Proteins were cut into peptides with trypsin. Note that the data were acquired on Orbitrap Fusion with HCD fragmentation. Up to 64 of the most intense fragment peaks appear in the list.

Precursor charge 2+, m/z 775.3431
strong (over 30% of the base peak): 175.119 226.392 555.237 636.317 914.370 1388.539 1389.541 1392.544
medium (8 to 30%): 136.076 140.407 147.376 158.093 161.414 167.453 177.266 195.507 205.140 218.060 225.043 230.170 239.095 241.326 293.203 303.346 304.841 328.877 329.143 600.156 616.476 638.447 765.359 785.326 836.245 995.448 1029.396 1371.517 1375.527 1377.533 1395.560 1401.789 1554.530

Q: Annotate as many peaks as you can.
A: 175.119 -> y1 +R, 555.237 -> y4 +YGC(+57.02), 785.326 -> y6 +TE, 914.370 -> y7 +E, 1029.396 -> y8 +D, 636.317 -> b3 +(+304.21)-SED, 765.359 -> b4 +E, 995.448 -> b6 +TE, 158.093 -> y1-NH3, 136.076 -> imm(Y)

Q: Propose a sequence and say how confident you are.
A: (+304.21)-SEDETEYGC(+57.02)R
Probability correct: 99%